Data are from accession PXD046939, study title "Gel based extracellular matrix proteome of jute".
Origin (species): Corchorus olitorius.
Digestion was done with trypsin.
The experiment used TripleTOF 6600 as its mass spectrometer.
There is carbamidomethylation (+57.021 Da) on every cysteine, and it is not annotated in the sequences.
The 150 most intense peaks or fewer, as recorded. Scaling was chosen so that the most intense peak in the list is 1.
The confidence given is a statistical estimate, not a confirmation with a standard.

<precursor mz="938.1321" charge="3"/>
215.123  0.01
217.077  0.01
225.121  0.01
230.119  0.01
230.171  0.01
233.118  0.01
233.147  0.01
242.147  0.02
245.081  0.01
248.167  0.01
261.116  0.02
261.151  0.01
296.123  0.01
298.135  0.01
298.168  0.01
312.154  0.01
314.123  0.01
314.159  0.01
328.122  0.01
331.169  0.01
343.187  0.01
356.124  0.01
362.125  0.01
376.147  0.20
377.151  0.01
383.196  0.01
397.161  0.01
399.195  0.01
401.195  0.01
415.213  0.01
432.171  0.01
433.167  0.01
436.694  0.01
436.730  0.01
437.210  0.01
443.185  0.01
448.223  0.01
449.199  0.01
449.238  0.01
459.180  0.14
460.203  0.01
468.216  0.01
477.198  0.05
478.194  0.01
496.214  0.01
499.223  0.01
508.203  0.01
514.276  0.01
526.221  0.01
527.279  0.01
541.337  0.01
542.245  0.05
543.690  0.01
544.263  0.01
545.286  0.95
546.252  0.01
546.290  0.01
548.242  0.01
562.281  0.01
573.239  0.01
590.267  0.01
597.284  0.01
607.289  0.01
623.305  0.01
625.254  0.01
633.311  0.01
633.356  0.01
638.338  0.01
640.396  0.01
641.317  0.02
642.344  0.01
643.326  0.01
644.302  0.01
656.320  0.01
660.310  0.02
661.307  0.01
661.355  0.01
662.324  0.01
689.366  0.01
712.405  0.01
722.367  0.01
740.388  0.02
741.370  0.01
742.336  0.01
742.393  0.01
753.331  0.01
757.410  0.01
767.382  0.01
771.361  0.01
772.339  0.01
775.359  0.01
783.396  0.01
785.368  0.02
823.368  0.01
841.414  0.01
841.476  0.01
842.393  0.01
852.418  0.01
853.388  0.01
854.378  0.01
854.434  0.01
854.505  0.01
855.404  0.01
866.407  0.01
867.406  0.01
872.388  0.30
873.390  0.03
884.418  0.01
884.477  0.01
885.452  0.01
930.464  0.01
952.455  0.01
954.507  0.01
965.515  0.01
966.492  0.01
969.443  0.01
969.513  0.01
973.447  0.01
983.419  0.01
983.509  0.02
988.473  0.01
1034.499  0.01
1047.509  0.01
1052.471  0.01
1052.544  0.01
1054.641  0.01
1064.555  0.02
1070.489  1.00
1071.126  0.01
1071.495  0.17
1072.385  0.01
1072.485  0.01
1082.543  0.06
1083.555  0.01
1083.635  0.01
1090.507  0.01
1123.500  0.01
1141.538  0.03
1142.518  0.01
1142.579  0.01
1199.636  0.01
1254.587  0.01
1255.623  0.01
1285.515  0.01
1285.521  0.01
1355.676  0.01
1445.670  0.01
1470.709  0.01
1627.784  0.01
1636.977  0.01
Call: IQTPTDEVVVPYDTLAPTPDDPAETK (good, 90%)
Modified residues: none | Calculated monoisotopic mass: 2811.3702 Da | Bonds covered: 19 of 25 | Protein: UTP--glucose-1-phosphate uridylyltransferase (COLO4_19771, A0A1R3J3J9) | Species: Corchorus olitorius
Identified fragments: 217.08 int(TD), 225.12 b2-NH3+, 242.15 b2+, 248.17 y2+, 261.12 int(PY), 298.14 int(PAE), 343.19 b3+, 376.15 int(PYD), 377.15 int(PYD) iso1, 401.20 int(DTLA), 436.69 y8++, 448.22 y4+, 477.20 int(PYDT), 478.19 int(PYDT) iso1, 527.28 y5-H2O+, 542.25 int(PTDEV), 545.29 y5+, 546.29 y5+ iso1, 562.28 y11-H2O++, 590.27 int(PYDTL), 656.32 b6+, 660.31 y6+, 661.31 int(PYDTLA), 767.38 b7-H2O+, 775.36 y7+, 785.37 b7+, 854.38 y8-H2O+, 866.41 b8-H2O+, 867.41 b8-H2O+ iso1, 872.39 y8+, 873.39 y8+ iso1, 884.42 b8+, 965.52 b9-H2O+, 966.49 b9-NH3+, 973.45 y9+, 983.51 b9+, 1052.47 y10-H2O+, 1064.56 b10-H2O+, 1070.49 y10+, 1071.50 y10+ iso1, 1072.49 y10+ iso2, 1082.54 b10+, 1083.56 b10+ iso1, 1123.50 y11-H2O+, 1141.54 y11+, 1254.59 y12+, 1355.68 y13+, 1470.71 y14+